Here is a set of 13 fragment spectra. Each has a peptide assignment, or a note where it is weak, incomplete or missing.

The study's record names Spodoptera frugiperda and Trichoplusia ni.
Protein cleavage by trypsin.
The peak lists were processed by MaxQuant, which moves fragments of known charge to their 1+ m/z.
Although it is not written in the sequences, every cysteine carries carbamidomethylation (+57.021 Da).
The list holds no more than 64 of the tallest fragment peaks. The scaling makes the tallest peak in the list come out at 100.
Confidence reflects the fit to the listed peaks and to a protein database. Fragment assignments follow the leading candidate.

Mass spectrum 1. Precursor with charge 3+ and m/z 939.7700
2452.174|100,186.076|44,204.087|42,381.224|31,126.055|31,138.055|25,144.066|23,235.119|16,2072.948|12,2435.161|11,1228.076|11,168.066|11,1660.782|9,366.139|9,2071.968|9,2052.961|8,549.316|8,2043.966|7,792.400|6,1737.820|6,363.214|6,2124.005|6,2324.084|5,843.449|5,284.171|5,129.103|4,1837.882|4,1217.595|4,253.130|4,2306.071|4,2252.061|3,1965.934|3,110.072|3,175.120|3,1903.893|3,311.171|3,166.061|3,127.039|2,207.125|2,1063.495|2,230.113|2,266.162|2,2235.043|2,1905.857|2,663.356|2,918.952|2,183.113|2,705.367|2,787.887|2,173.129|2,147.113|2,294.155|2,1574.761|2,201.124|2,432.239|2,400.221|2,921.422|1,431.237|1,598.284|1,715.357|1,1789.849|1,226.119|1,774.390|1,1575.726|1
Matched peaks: 2452.174: Y0, 186.076: HexNAc-H2O, 204.087: HexNAc, 381.224: y3, 138.055: HexNAc fragment, 144.066: HexNAc fragment, 235.119: int PH, 168.066: HexNAc-2H2O, 1660.782: b15, 366.139: HexHexNAc, 2071.968: b19, 2052.961: y18, 549.316: y5, 2043.966: a19, 792.400: y7, 1737.820: y15, 363.214: y3-18, 2124.005: y19, 284.171: y2, 129.103: y1-18, 2306.071: b21, 2252.061: y20, 1965.934: y17, 110.072: H immonium, 1903.893: b17, 311.171: b3-18, 207.125: int PH-28, 230.113: int TQ, 266.162: y2-18, 2235.043: y20-17, 663.356: y6, 918.952: y16(2+), 183.113: b2-18, 787.887: y14(2+), 173.129: a2, 147.113: y1, 1574.761: y14, 201.124: b2, 400.221: b4, 598.284: b6-18, 715.357: b7, 1789.849: b16, 774.390: y7-18
Leading candidate: VTQASEVYGPIRDEDENPAPHK, carrying O-linked sugar of composition HexNAc1Hex1 (+365.132 Da) at an undetermined site
Confidence: 90%

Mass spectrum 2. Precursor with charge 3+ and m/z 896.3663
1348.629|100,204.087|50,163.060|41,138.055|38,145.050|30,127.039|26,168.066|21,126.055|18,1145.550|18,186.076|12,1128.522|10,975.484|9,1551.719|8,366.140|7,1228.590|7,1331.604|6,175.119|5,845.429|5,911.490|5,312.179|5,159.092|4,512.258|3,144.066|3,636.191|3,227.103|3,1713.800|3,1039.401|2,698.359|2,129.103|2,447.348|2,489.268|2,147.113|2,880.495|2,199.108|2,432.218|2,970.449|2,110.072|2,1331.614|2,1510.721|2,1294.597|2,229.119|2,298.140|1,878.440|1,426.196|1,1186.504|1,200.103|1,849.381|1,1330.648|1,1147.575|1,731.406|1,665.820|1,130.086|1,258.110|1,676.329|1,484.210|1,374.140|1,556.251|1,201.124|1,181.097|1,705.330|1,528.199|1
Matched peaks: 1348.629: Y1, 204.087: HexNAc, 138.055: HexNAc fragment, 168.066: HexNAc-2H2O, 1145.550: Y0, 186.076: HexNAc-H2O, 1551.719: Y2, 366.140: HexHexNAc, 175.119: y1, 845.429: y7, 312.179: y2, 159.092: W immonium, 512.258: y4, 144.066: HexNAc fragment, 698.359: y6, 110.072: H immonium, 705.330: b6
Leading candidate: WN(HexNAc2Hex7)FSVAEHR as its M+1 isotope
Confidence: 90%
Formula: C110H168N18O59 | Cleavages seen: 6 of 8 | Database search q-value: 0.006

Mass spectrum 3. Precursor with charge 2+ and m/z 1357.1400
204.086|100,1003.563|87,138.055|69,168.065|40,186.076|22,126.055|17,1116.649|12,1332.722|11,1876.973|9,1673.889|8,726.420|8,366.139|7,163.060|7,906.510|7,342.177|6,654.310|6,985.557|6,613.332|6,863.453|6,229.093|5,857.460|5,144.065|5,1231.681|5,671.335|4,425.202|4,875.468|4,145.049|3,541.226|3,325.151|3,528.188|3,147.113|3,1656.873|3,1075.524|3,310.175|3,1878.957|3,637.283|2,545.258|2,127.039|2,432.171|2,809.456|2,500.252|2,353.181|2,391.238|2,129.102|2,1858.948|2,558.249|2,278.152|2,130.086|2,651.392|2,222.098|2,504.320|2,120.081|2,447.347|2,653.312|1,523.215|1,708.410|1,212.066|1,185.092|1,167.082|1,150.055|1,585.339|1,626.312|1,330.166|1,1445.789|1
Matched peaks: 204.086: HexNAc, 1003.563: y9, 138.055: HexNAc fragment, 168.065: HexNAc-2H2O, 186.076: HexNAc-H2O, 1116.649: y10, 1332.722: y12, 1876.973: Y1, 1673.889: Y0, 366.139: HexHexNAc, 906.510: y8, 342.177: b3, 654.310: b6-17, 985.557: y9-18, 613.332: int PPGTFL, 229.093: b2, 144.065: HexNAc fragment, 1231.681: y11, 671.335: b6, 541.226: b5-17, 325.151: b3-17, 528.188: Hex2HexNAc, 147.113: y1, 809.456: y7, 500.252: int PPGTF, 353.181: int PPGT, 391.238: y3, 129.102: y1-18, 558.249: b5, 278.152: y2, 130.086: y1-17, 651.392: y5, 504.320: y4, 120.081: F immonium, 212.066: b2-17, 330.166: int ITD
Leading candidate: NNITDLPPGTFLLMK carrying about 1038 Da of N-glycan of unsettled composition, taking the precursor as the M+1 isotope peak
Confidence: 90%

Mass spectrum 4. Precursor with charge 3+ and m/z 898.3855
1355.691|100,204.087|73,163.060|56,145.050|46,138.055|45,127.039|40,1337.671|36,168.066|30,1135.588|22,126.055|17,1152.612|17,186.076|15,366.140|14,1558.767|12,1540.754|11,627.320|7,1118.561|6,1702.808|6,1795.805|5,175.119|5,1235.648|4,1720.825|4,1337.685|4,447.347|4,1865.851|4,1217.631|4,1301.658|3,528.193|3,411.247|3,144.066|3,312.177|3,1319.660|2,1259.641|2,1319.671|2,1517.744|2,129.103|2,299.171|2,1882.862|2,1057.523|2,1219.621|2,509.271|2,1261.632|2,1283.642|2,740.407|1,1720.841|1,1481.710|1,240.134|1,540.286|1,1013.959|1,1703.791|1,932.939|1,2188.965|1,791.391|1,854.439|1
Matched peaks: 1355.691: Y1, 204.087: HexNAc, 138.055: HexNAc fragment, 168.066: HexNAc-2H2O, 1152.612: Y0, 186.076: HexNAc-H2O, 366.140: HexHexNAc, 1558.767: Y2, 627.320: y5, 175.119: y1, 1720.825: Y3, 528.193: Hex2HexNAc, 411.247: y3, 144.066: HexNAc fragment, 312.177: y2, 299.171: b3, 1882.862: Y4, 509.271: b5-17, 740.407: y6, 540.286: y4, 854.439: y7
Leading candidate: QGIN(HexNAc2Hex7)ISEVHR
Confidence: 90%
Formula: C106H177N19O61 | Cleavages seen: 7 of 9 | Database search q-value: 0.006

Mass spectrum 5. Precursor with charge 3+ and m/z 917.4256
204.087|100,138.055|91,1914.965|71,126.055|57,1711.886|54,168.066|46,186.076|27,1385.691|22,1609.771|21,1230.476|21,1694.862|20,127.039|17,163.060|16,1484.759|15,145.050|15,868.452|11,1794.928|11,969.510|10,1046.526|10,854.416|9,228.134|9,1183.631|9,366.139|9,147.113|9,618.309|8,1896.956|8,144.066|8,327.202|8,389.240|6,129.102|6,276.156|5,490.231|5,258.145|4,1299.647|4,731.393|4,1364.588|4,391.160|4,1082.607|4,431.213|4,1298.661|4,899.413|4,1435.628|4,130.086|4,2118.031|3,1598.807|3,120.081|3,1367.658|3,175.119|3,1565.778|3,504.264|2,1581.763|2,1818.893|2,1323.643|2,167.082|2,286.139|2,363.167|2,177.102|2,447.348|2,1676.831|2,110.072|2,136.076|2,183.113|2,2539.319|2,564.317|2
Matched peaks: 204.087: HexNAc, 138.055: HexNAc fragment, 1914.965: Y1, 1711.886: Y0, 168.066: HexNAc-2H2O, 186.076: HexNAc-H2O, 1385.691: y12, 1484.759: y13, 868.452: y7, 228.134: b2, 1183.631: y10, 366.139: HexHexNAc, 147.113: y1, 618.309: y5, 144.066: HexNAc fragment, 327.202: b3, 389.240: y3, 129.102: y1-18, 276.156: y2, 258.145: y2-18, 731.393: y6, 431.213: int DTLT, 1298.661: y11, 130.086: y1-17, 2118.031: Y2, 1598.807: y14, 1565.778: b14, 504.264: y4, 1581.763: y14-17, 1323.643: b12, 110.072: H immonium
Leading candidate: LNVSDTLTHINDLEK with an N-glycan of about 1038 Da, composition not settled
Confidence: 90%

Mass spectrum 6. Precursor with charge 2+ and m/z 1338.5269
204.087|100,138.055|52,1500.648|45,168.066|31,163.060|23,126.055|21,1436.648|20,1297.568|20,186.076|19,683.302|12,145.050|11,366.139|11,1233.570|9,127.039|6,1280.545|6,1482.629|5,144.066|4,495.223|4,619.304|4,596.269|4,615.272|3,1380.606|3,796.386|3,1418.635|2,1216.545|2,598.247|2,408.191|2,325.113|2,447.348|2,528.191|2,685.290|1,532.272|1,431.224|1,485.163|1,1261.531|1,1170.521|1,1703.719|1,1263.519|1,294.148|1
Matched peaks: 204.087: HexNAc, 138.055: HexNAc fragment, 1500.648: Y1, 168.066: HexNAc-2H2O, 1297.568: Y0, 186.076: HexNAc-H2O, 683.302: y6, 366.139: HexHexNAc, 144.066: HexNAc fragment, 495.223: y4, 619.304: y6-64, 596.269: y5, 615.272: b6, 796.386: y7, 598.247: b6-17, 408.191: y3, 528.191: Hex2HexNAc, 532.272: y5-64, 431.224: y4-64, 485.163: b5-17, 1703.719: Y2, 294.148: y2
Leading candidate: DTNGN(HexNAc2Hex6)ISTSNM(ox)K
Confidence: 90%
Formula: C101H170N18O63S | Cleavages seen: 6 of 11 | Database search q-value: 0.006

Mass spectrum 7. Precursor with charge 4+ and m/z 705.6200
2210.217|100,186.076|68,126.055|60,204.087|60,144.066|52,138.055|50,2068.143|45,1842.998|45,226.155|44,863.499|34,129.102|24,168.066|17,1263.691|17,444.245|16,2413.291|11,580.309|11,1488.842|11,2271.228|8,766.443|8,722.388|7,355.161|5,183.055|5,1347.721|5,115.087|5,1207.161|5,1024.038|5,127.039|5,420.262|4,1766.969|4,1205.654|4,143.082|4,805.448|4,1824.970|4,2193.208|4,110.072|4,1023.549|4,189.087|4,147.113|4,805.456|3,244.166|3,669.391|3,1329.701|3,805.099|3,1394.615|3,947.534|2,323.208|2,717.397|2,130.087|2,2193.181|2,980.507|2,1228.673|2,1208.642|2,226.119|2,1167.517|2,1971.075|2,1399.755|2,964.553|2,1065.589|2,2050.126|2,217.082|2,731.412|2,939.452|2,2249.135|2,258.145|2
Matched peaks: 2210.217: Y0, 186.076: HexNAc-H2O, 204.087: HexNAc, 144.066: HexNAc fragment, 138.055: HexNAc fragment, 2068.143: y19, 1842.998: y17, 226.155: int PK, 863.499: y8, 129.102: y1-18, 168.066: HexNAc-2H2O, 1263.691: y12, 444.245: y4, 2413.291: Y1, 580.309: int PKPQE, 1488.842: y14, 766.443: y7, 722.388: b7, 355.161: int PQE, 1347.721: b13, 115.087: a2, 1207.161: Y1(2+), 1024.038: b20-17(2+), 420.262: int PPPK, 1766.969: b17, 143.082: b2, 1824.970: y17-18, 1023.549: b20-18(2+), 147.113: y1, 669.391: y6, 1329.701: b13-18, 805.099: Y1(3+), 947.534: b9, 323.208: int PKP, 130.087: y1-17, 1228.673: b12-18, 226.119: int PQ, 1971.075: y18, 964.553: y9, 1065.589: y10, 2050.126: y19-18, 258.145: y2-18
Leading candidate: AAPKPQEPKPTTTPPPKPAEK + O-linked sugar of composition HexNAc3 (+609.238 Da) (site open)
Confidence: 90%

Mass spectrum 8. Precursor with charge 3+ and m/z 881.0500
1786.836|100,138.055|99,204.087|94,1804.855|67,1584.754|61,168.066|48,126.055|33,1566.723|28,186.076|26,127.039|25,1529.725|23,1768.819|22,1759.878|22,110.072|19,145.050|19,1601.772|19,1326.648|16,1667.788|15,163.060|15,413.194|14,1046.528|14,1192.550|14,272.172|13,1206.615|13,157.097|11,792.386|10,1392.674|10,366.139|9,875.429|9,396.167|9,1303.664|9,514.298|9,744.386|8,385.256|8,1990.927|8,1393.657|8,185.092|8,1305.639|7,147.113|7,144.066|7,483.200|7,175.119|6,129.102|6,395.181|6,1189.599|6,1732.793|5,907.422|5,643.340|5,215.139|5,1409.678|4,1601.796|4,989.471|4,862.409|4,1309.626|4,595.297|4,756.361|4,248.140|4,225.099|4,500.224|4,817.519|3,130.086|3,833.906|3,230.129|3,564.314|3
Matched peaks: 138.055: HexNAc fragment, 204.087: HexNAc, 1804.855: Y1, 168.066: HexNAc-2H2O, 186.076: HexNAc-H2O, 110.072: H immonium, 1601.772: Y0, 1326.648: y11, 413.194: b3, 272.172: y2, 366.139: HexHexNAc, 875.429: y7, 396.167: b3-17, 514.298: y4, 744.386: y6, 385.256: y3, 144.066: HexNAc fragment, 483.200: b4-17, 175.119: y1, 395.181: b3-18, 643.340: y5, 989.471: y8, 1309.626: y11-17, 595.297: y10(2+), 248.140: a2, 225.099: int HS, 500.224: b4
Leading candidate: QFHSINMTEELPR plus an N-glycan near 1038 Da; its composition is open, taking the precursor as the M+1 isotope peak
Confidence: 90%

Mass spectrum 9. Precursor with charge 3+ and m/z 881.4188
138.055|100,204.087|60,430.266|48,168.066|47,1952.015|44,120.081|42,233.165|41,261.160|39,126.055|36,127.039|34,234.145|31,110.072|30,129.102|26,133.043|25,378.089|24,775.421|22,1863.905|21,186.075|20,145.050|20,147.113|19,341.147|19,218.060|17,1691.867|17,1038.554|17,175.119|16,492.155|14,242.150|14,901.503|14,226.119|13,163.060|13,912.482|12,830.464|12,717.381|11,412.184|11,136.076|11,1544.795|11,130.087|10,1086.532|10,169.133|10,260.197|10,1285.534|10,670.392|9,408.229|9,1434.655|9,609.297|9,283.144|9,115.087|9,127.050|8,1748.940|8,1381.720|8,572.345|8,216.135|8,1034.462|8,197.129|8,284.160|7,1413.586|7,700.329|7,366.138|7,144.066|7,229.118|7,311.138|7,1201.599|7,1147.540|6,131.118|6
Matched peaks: 138.055: HexNAc fragment, 204.087: HexNAc, 168.066: HexNAc-2H2O, 1952.015: Y1, 120.081: F immonium, 233.165: a2, 261.160: b2, 110.072: H immonium, 129.102: y1-18, 186.075: HexNAc-H2O, 147.113: y1, 242.150: int LQ, 136.076: Y immonium, 130.087: y1-17, 408.229: b3, 283.144: int FY-28, 1748.940: Y0, 572.345: y5, 700.329: b5, 366.138: HexHexNAc, 144.066: HexNAc fragment, 311.138: int FY
Leading candidate: IFFYELQVHPN(HexNAc2Hex3)ITK as its M+1 isotope
Confidence: 90%
Formula: C119H181N21O46 | Cleavages seen: 5 of 13 | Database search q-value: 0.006

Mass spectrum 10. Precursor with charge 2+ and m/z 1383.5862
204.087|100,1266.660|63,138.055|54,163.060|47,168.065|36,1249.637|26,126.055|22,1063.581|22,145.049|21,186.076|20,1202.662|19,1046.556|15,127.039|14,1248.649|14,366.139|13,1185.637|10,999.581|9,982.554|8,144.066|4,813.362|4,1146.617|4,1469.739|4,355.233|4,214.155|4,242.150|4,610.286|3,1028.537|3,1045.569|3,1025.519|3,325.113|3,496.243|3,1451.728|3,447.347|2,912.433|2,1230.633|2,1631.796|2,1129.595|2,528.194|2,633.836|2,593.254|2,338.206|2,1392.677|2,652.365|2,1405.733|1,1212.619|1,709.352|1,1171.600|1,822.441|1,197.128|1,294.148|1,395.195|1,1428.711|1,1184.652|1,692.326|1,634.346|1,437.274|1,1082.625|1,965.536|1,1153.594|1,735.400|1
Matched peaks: 204.087: HexNAc, 1266.660: Y1, 138.055: HexNAc fragment, 168.065: HexNAc-2H2O, 1063.581: Y0, 186.076: HexNAc-H2O, 366.139: HexHexNAc, 144.066: HexNAc fragment, 1469.739: Y2, 355.233: b3, 214.155: a2, 242.150: b2, 610.286: y5, 496.243: y4, 1631.796: Y3, 528.194: Hex2HexNAc, 633.836: Y1(2+), 593.254: y5-17, 338.206: b3-17, 652.365: b6-17, 709.352: y6, 822.441: y7, 294.148: y2, 395.195: y3, 692.326: y6-17, 437.274: b4-17
Leading candidate: QLLVN(HexNAc2Hex8)TTM(ox)K
Confidence: 90%
Formula: C109H188N14O65S | Cleavages seen: 6 of 8 | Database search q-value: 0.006

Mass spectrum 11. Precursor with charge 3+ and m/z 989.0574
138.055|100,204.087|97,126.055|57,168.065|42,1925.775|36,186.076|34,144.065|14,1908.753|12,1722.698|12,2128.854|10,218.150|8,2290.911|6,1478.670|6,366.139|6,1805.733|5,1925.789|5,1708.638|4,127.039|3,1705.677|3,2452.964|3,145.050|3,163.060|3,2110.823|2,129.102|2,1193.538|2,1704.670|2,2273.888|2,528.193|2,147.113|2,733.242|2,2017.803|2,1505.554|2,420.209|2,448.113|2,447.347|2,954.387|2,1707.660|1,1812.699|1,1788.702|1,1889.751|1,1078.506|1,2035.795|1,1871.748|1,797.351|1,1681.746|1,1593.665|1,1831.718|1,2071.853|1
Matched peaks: 138.055: HexNAc fragment, 204.087: HexNAc, 168.065: HexNAc-2H2O, 1925.775: Y1, 186.076: HexNAc-H2O, 144.065: HexNAc fragment, 1722.698: Y0, 2128.854: Y2, 218.150: y2, 2290.911: Y3, 366.139: HexHexNAc, 2452.964: Y4, 129.102: y1-18, 528.193: Hex2HexNAc, 147.113: y1, 733.242: b7, 1505.554: b14, 420.209: y4, 448.113: b4
Leading candidate: CGDDGIDDRNN(HexNAc3Hex3Fuc1)ASDAK as its M+1 isotope
Confidence: 90%
Formula: C112H182N26O65S | Cleavages seen: 5 of 15 | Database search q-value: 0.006

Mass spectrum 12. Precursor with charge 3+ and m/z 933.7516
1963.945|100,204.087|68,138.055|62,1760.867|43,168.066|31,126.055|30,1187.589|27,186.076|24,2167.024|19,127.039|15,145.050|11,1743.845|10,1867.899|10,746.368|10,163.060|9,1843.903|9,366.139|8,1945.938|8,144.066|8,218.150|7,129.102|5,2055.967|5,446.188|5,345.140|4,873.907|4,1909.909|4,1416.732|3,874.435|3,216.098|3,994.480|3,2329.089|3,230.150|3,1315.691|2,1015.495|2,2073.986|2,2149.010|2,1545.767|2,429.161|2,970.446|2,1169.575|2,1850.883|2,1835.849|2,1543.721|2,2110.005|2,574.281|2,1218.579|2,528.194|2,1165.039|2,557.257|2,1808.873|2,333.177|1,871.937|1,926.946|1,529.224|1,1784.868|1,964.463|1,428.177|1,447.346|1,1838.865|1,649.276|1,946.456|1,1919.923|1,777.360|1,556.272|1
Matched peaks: 1963.945: Y1, 204.087: HexNAc, 138.055: HexNAc fragment, 1760.867: Y0, 168.066: HexNAc-2H2O, 1187.589: y11, 186.076: HexNAc-H2O, 2167.024: Y2, 746.368: y7, 366.139: HexHexNAc, 144.066: HexNAc fragment, 218.150: y2, 129.102: y1-18, 446.188: b4, 345.140: b3, 1416.732: y13, 216.098: b2, 2329.089: Y3, 230.150: int TK, 1315.691: y12, 1545.767: y14, 429.161: b4-17, 1169.575: y11-18, 1543.721: b14, 2110.005: Y1+Fuc, 574.281: b5, 528.194: Hex2HexNAc, 1165.039: Y3(2+), 557.257: b5-17, 333.177: y3, 529.224: int PNTTD, 428.177: b4-18, 556.272: b5-18
Leading candidate: TNETKPSEKPNTTDAK with an N-glycan of composition HexNAc2Hex3Fuc1 (+1038.375 Da); the site is not settled
Confidence: 90%

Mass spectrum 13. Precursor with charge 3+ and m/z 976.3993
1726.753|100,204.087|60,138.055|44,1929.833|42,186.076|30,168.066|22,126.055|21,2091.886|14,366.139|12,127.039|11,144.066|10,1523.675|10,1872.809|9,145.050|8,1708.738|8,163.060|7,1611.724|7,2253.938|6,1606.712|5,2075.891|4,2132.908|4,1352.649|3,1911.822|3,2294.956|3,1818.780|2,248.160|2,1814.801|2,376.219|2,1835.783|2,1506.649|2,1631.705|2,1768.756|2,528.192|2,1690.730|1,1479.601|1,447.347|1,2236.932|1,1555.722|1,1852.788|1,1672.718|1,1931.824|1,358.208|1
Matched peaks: no assignments
Leading candidate: no confident match